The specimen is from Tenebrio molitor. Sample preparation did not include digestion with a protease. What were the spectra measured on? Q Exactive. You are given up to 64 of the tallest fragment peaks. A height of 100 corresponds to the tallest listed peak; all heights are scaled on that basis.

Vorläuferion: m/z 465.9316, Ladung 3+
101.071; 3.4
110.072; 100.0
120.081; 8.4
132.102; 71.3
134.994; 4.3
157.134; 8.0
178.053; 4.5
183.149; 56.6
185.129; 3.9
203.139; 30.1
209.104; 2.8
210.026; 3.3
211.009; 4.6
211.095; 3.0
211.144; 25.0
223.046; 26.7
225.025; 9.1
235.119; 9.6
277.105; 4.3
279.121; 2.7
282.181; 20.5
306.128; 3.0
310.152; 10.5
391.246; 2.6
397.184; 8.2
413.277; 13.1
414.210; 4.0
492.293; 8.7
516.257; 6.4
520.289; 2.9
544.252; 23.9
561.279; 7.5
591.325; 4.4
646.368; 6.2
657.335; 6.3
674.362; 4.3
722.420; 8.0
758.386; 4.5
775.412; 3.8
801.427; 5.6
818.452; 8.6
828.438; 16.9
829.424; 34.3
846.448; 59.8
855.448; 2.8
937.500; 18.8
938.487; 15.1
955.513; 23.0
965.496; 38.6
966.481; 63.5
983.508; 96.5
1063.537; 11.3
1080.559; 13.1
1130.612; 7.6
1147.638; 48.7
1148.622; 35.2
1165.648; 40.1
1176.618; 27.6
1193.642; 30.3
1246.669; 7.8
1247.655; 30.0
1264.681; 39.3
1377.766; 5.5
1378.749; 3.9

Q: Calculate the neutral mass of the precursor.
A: The value is 1394.773 Da, the product of (m/z − 1.00728) and 3.

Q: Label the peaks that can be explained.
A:
ion	m/z
immonium H	110.072
b(8)	983.508
y(1)	132.102
b(8)-NH3	966.481
b(7)	846.448
PI-CO internal	183.149
a(10)	1165.648
b(11)	1264.681
b(8)-H2O	965.496
b(7)-NH3	829.424
b(10)	1193.642
y(2)	203.139
b(11)-NH3	1247.655
b(10)-NH3	1176.618
PI internal	211.144
b(4)-NH3	544.252
a(8)	955.513
PIA internal	282.181
b(7)-H2O	828.438
b(9)	1080.559
y(4)	413.277
b(9)-NH3	1063.537
TAH internal	310.152
HP internal	235.119
a(7)	818.452
immonium F	120.081
b(3)-NH3	397.184
y(7)	722.420
b(11)-H2O	1246.669
b(4)	561.279
b(5)-NH3	657.335
a(5)	646.368
b(6)-NH3	758.386
b(5)	674.362
b(3)	414.210
y(2)-H2O	185.129
b(6)	775.412
a(1)	101.071
AH internal	209.104

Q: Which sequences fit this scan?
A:
#1 QERFLTAHPIAL (prob. 99%)

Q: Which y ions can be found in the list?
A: y1, y2, y4 and y7.

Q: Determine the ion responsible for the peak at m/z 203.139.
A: m/z 203.139, ion y(2), the last 2 residues (AL), charge 1+.

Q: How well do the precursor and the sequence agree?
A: Taking 465.9296 as the calculated m/z, the error equals +4.2 ppm.

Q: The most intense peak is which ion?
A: The peak at m/z 110.072 is the ion immonium H, which here means the immonium ion of histidine.